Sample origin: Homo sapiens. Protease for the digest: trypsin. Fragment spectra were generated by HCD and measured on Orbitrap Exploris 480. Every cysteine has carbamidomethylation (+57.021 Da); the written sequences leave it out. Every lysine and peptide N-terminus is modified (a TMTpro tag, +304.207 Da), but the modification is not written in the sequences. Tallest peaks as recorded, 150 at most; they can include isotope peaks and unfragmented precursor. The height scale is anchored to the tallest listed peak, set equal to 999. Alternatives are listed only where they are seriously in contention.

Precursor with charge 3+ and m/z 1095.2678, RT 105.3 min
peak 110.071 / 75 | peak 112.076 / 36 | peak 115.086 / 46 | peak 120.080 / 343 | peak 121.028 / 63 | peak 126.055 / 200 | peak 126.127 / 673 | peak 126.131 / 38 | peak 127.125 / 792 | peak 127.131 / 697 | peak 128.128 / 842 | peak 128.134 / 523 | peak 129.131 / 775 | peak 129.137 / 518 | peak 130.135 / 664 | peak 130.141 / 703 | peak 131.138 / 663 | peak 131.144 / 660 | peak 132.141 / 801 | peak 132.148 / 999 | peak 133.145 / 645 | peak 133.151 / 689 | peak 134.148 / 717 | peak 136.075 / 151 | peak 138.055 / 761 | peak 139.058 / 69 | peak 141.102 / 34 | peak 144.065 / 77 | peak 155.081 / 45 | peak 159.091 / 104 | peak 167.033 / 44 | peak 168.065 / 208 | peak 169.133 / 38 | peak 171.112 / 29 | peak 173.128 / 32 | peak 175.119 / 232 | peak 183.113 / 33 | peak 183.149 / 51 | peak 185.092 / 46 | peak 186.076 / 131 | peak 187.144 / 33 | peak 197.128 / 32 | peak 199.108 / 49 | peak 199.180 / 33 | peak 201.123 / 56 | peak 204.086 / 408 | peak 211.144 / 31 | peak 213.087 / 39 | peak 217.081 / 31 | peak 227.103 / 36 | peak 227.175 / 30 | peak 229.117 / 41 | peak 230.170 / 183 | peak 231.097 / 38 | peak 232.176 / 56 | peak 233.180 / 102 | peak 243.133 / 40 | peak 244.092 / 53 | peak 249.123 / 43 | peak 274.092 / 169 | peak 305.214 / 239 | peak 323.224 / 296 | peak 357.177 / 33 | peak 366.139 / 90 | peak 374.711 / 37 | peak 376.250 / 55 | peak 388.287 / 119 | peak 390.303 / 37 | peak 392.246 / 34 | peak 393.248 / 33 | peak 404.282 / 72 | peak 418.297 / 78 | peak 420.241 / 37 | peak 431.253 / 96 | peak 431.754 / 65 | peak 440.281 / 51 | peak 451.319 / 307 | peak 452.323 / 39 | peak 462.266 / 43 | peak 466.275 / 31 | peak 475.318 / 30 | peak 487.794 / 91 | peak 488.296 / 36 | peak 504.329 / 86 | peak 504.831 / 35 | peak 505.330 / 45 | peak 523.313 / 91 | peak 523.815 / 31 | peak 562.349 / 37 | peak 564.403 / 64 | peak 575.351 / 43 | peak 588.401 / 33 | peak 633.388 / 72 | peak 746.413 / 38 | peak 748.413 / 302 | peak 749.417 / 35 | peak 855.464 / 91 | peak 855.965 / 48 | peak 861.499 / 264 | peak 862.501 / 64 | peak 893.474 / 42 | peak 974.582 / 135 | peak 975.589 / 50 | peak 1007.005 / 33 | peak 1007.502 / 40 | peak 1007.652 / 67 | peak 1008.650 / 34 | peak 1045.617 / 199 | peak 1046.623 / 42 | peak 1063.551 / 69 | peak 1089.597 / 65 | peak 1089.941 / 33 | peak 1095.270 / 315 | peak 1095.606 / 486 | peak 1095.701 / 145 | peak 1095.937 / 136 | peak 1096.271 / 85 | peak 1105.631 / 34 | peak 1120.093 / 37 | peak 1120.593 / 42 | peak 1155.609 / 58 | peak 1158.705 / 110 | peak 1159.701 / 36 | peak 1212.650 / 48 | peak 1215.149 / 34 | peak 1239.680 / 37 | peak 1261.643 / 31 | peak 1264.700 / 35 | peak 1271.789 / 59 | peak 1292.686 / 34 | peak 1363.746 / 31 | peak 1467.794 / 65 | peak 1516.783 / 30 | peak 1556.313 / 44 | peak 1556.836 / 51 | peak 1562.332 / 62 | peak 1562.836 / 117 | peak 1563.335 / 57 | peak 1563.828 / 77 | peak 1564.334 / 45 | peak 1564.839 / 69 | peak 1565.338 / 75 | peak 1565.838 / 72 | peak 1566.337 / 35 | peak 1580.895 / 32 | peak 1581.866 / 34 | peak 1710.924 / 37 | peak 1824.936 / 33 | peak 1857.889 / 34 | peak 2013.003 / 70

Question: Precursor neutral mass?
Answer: 3282.782 Da, calculated as (m/z − 1.00728) × 3.

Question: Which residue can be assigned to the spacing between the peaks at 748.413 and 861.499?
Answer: gap=113.086; residue=leucine or isoleucine (L/I); residue mass=113.084

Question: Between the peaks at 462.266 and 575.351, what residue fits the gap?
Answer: The match is leucine or isoleucine (L/I): gap 113.085, residue mass 113.084.

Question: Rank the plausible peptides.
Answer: {"SLQDIIAILGMDELSEEDKLTVSR": 0.99}

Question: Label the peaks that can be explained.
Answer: 175.119 [y1] | 462.266 [y4] | 575.351 [y5] | 1007.652 [y6] | 504.329 [y6²⁺] | 1467.794 [y10] | 855.464 [y12²⁺] | 1824.936 [y13] | 2013.003 [y15] | 1007.005 [y15²⁺] | 1063.551 [y16²⁺] | 1120.093 [y17²⁺] | 1155.609 [y18²⁺] | 392.246 [b1] | 633.388 [b3] | 748.413 [b4] | 861.499 [b5] | 974.582 [b6] | 1045.617 [b7] | 1158.705 [b8] | 1271.789 [b9] | 1363.746 [y9-NH3] | 1089.597 [p-NH3³⁺] | 1095.270 [p³⁺] | 357.177 [int. LQD] | 305.214 [tag ion] | 126.127 [reporter] | 126.131 [reporter] | 127.125 [reporter] | 127.131 [reporter] | 128.128 [reporter] | 128.134 [reporter] | 129.131 [reporter] | 129.137 [reporter] | 130.135 [reporter] | 130.141 [reporter] | 131.138 [reporter] | 131.144 [reporter] | 132.141 [reporter] | 132.148 [reporter] | 133.145 [reporter] | 133.151 [reporter] | 134.148 [reporter] | 504.831 [y6²⁺ isotope] | 505.330 [y6²⁺ 2nd isotope] | 749.417 [b4 isotope] | 855.965 [y12²⁺ isotope] | 862.501 [b5 isotope] | 975.589 [b6 isotope] | 1007.502 [y15²⁺ isotope] | 1008.650 [y6 isotope] | 1046.623 [b7 isotope] | 1095.606 [p³⁺ isotope] | 1095.937 [p³⁺ 2nd isotope] | 1096.271 [p³⁺ 3rd isotope] | 1120.593 [y17²⁺ isotope] | 1159.701 [b8 isotope]

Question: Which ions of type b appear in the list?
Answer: b1, b3, b4, b5, b6, b7, b8 and b9.

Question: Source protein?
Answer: ATP synthase F(1) complex subunit beta, mitochondrial (ATP5F1B, P06576), residues 433 to 456.

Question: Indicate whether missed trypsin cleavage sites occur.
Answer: 1; cleavage was missed after K19.